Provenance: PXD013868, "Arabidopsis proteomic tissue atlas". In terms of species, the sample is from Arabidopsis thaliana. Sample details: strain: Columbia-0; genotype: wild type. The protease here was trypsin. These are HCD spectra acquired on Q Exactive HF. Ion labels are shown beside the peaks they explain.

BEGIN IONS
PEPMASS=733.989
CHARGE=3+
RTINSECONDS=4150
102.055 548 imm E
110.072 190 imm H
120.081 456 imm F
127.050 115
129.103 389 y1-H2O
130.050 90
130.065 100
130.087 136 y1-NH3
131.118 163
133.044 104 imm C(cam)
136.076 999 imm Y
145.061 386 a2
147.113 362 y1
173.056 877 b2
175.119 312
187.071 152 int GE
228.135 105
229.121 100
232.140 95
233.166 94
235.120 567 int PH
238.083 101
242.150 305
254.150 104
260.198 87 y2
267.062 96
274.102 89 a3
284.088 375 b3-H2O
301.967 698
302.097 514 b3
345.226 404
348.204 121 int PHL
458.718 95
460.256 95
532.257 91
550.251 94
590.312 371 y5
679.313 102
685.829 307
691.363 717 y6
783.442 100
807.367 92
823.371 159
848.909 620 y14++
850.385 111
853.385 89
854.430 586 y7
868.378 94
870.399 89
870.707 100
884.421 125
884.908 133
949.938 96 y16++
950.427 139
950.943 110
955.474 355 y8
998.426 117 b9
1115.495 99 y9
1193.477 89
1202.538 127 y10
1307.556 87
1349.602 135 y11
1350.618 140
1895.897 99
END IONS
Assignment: DGESDPHLFSC[Carbamidomethyl]TYTNESLK
Match confidence: 99%
Mods: carbamidomethylation on C11; Formula: C93H138N24O36S; Theoretical neutral mass: 2198.9426 Da; Explained intensity: 64%; Order not fixed by the main ion series: D1-G2, S4-D5, P6-L8, N15-S17